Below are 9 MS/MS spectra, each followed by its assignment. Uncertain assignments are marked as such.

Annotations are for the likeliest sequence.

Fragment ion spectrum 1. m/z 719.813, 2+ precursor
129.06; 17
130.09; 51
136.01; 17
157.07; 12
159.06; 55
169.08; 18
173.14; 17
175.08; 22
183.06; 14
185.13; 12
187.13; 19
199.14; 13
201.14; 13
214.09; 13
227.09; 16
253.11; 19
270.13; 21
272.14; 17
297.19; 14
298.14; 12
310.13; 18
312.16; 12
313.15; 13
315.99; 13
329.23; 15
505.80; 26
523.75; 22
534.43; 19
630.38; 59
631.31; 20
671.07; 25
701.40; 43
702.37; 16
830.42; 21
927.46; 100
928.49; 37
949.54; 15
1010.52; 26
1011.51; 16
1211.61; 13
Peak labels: 157.07 y1-H2O+ | 159.06 Imm-W | 175.08 y1+ | 272.14 y2+ | 312.16 y3-NH3+ | 313.15 b3-H2O+ | 315.99 y6++ | 329.23 y3+ | 505.80 y10-H3PO4++ | 630.38 y6+ | 631.31 y6+ isotope | 671.07 prec-H3PO4++ | 701.40 y7+ | 702.37 y7+ isotope | 830.42 y8+ | 927.46 y9+ | 928.49 y9+ isotope | 1010.52 y10-H3PO4+ | 1011.51 y10-H3PO4+ isotope
Peptide: GSWT(+79.97)PEAPGFGPR - highly likely, 95%
Neutral mass: 1437.611 Da

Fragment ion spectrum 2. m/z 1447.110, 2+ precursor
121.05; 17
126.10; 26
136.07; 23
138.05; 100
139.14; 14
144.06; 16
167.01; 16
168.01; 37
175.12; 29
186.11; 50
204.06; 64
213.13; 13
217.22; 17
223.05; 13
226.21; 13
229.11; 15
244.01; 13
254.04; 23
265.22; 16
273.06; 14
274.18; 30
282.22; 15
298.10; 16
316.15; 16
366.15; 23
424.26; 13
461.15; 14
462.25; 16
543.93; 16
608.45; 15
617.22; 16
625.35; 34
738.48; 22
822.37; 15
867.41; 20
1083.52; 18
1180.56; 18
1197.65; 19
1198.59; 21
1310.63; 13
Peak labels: no assignments
Peptide: no reliable match
Neutral mass: 2892.205 Da

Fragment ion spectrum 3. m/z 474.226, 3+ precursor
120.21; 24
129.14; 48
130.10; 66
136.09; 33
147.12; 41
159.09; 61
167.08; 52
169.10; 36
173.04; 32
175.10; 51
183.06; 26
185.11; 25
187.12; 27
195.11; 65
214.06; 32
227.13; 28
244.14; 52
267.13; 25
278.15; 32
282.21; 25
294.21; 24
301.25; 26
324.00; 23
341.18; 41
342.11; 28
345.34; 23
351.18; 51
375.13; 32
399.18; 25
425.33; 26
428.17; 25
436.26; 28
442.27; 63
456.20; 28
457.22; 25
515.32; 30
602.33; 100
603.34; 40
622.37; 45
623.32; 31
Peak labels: 129.14 y1-H2O+ | 147.12 y1+ | 159.09 Imm-W | 183.06 b2-H3PO4+ | 187.12 y2-NH3+ | 341.18 y3+ | 351.18 y7++ | 428.17 y4+ | 436.26 b5-H3PO4+ | 515.32 y5+ | 602.33 y6+ | 603.34 y6+ isotope
Peptide: LS(+79.97)PVGWVSSSHGK - almost certain, 99%
Neutral mass: 1419.656 Da

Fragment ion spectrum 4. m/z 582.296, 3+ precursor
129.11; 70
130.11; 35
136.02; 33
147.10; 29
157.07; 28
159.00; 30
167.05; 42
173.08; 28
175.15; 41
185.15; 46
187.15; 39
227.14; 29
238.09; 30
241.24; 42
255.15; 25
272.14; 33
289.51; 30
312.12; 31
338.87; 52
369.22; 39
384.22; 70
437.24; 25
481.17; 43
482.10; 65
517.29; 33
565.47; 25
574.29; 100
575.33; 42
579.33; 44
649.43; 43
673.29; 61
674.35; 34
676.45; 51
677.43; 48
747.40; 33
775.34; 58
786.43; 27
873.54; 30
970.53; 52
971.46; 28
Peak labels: 157.07 y1-H2O+ | 175.15 y1+ | 227.14 b2-NH3+ | 241.24 b5-H3PO4++ | 255.15 y2-NH3+ | 272.14 y2+ | 338.87 b6++ | 384.22 b4-H3PO4+ | 482.10 b4+ | 517.29 y5+ | 574.29 y6+ | 575.33 y6+ isotope | 579.33 b5+ | 673.29 y7+ | 674.35 y7+ isotope | 775.34 b7+ | 786.43 y8+ | 873.54 y9+ | 970.53 y10+ | 971.46 y10+ isotope
Peptide: SRAS(+79.97)PPVPSLVGTSGPR - highly likely, 95% / S(+79.97)RASPPVPSLVGTSGPR - less likely, 5%
These differ only in where the modification sits.
Neutral mass: 1743.866 Da

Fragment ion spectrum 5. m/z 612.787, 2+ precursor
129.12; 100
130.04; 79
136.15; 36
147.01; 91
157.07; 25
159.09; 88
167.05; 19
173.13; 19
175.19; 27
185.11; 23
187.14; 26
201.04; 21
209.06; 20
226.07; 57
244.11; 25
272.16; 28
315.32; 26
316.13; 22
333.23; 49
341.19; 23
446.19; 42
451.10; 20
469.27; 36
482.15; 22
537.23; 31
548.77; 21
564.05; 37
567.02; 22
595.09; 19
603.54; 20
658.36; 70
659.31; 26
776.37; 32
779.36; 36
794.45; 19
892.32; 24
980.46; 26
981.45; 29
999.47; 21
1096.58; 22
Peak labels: 129.12 y1-H2O+ | 147.01 y1+ | 159.09 Imm-W | 209.06 b2-NH3+ | 226.07 b2+ | 333.23 y2+ | 341.19 b7-H3PO4++ | 446.19 y3+ | 469.27 b5-H3PO4+ | 548.77 y9++ | 564.05 prec-H3PO4++ | 567.02 b5+ | 603.54 prec-H2O++ | 658.36 y5+ | 659.31 y5+ isotope | 779.36 b7+ | 794.45 b8-H3PO4+ | 892.32 b8+ | 980.46 b9-H3PO4+ | 981.45 y8-H2O+ | 999.47 y8+ | 1096.58 y9+
Peptide: KPSSS(+79.97)PDLWK - about even, 55% / KPSS(+79.97)SPDLWK - less likely, 25% / KPS(+79.97)SSPDLWK - less likely, 20%
These differ only in where the modification sits.
Neutral mass: 1223.559 Da

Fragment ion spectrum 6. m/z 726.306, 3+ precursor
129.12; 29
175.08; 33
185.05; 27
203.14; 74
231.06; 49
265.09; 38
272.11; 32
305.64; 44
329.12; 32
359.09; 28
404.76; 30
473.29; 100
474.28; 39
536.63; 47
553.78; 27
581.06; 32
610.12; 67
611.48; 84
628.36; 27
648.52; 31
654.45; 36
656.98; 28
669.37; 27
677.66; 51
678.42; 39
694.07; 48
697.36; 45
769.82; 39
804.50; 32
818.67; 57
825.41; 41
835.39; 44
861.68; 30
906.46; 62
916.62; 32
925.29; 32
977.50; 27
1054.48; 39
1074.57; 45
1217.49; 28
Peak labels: 175.08 y1+ | 203.14 a2+ | 231.06 b2+ | 305.64 y6++ | 329.12 y3+ | 359.09 b3+ | 473.29 y5+ | 474.28 y5+ isotope | 677.66 y12++ | 694.07 prec-H3PO4+++ | 697.36 y7+ | 769.82 y14++ | 825.41 y8+ | 925.29 b16++ or y17-H3PO4++ | 1054.48 y10+ | 1217.49 y11+
Peptide: TEQLS(+79.97)PSHYNDQSHGSPGR - almost certain, 98%
Neutral mass: 2175.896 Da

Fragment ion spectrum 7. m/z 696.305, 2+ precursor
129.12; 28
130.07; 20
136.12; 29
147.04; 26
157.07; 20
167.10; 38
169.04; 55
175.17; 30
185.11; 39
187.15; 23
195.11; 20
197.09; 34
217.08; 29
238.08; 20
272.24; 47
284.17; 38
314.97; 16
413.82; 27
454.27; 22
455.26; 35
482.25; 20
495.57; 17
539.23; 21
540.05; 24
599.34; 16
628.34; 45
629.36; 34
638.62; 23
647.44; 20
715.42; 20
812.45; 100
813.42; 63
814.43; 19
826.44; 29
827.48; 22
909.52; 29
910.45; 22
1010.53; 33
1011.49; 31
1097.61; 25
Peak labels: 157.07 y1-H2O+ | 175.17 y1+ | 217.08 b2+ | 272.24 y2+ | 455.26 y8++ | 482.25 b5-H3PO4+ | 539.23 y9++ or y10-H3PO4++ | 628.34 y5+ | 647.44 prec-H3PO4++ | 715.42 y6+ | 812.45 y7+ | 813.42 y7+ isotope | 909.52 y8+
Peptide: TDVS(+79.97)PPSPQMPR - almost certain, 98%
Neutral mass: 1390.595 Da

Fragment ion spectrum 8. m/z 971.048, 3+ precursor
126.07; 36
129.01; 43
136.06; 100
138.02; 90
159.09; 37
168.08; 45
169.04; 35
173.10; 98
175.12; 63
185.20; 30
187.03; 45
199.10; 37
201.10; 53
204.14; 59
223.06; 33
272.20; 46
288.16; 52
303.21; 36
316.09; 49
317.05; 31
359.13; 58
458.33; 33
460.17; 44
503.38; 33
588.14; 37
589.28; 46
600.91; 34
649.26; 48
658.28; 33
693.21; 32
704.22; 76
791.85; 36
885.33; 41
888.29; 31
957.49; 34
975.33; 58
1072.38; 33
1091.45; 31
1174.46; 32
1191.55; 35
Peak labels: no assignments
Peptide: unassigned
Neutral mass: 2910.122 Da

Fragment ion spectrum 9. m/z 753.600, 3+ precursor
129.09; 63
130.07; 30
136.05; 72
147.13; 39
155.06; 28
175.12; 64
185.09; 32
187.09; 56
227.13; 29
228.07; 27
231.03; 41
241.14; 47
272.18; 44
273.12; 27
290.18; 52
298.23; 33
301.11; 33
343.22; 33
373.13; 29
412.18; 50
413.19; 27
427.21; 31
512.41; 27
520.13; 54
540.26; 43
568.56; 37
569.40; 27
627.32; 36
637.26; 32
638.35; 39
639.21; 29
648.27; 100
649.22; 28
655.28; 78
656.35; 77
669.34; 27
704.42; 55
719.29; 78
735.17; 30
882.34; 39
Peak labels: no assignments
Peptide: not identified
Neutral mass: 2257.778 Da

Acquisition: The biological material was derived from Mus musculus. Mass spectrometer used: Orbitrap Fusion Lumos. The fragment scans are low resolution (about ±0.5 m/z).